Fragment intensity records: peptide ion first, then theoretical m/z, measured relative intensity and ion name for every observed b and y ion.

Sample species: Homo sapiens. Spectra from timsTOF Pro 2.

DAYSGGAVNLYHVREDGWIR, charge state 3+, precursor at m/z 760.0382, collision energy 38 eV
350.135	40	b_3
437.167	45	b_4
466.241	34	y_7(2+)
494.188	22	b_5
515.775	68	y_8(2+)
531.304	35	y_4
551.210	29	b_6
584.305	67	y_9(2+)
622.247	32	b_7
646.331	22	y_5
665.836	44	y_10(2+)
721.315	9	b_8
722.378	43	y_11(2+)
752.371	49	b_14(2+)
779.400	37	y_12(2+)
828.934	29	y_13(2+)
835.358	23	b_9
864.452	26	y_14(2+)
892.963	40	y_15(2+)
921.474	46	y_16(2+)
931.474	73	y_7
964.990	100	y_17(2+)
1046.522	39	y_18(2+)

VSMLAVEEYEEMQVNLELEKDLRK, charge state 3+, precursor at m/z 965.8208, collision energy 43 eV
318.148	39	b_3
416.298	58	y_3
431.232	46	b_4
502.269	49	b_5
531.325	26	y_4
601.338	39	b_6
629.362	49	y_10(2+)
678.896	53	y_11(2+)
730.380	26	b_7
808.445	49	y_13(2+)
859.423	30	b_8
872.967	34	y_14(2+)
901.547	26	y_7
937.488	72	y_15(2+)
1019.020	29	y_16(2+)
1083.541	31	y_17(2+)
1148.062	51	y_18(2+)
1197.597	100	y_19(2+)
1233.115	69	y_20(2+)
1257.716	24	y_10
1289.657	41	y_21(2+)
1356.785	31	y_11
1484.843	15	y_12

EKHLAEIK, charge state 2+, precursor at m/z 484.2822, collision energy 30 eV
258.145	48	b_2
260.197	66	y_2
395.204	68	b_3
460.277	100	y_4
508.288	49	b_4
573.361	52	y_5
579.325	51	b_5
708.367	37	b_6
710.420	90	y_6
821.452	55	b_7
838.515	47	y_7

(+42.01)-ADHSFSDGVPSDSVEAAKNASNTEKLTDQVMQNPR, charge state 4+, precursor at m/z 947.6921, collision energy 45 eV
272.172	60	y_2
386.215	36	y_3
430.164	100	b_8(2+)
453.173	74	b_4
514.273	41	y_4
600.241	38	b_5
601.303	59	y_10(2+)
645.314	44	y_5
665.351	74	y_11(2+)
687.273	60	b_6
744.382	34	y_6
802.300	16	b_7
859.322	30	b_8
872.441	35	y_7
916.452	57	y_16(2+)
958.390	86	b_9
973.473	65	y_17(2+)
978.932	51	b_19(2+)
987.468	65	y_8
1014.451	48	b_20(2+)
1037.521	58	y_18(2+)
1073.039	57	y_19(2+)
1088.515	38	y_9
1108.558	40	y_20(2+)
1114.988	53	b_22(2+)
1142.475	8	b_11
1173.079	33	y_21(2+)
1201.599	33	y_10
1230.033	48	b_24(2+)
1257.502	32	b_12
1329.694	7	y_11
1367.159	54	y_25(2+)
1443.602	47	b_14

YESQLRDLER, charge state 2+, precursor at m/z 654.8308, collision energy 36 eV
293.113	27	b_2
417.246	100	y_3
532.273	24	y_4
777.389	28	b_6
892.416	59	b_7
1005.500	31	b_8
1016.548	5	y_8
1134.543	26	b_9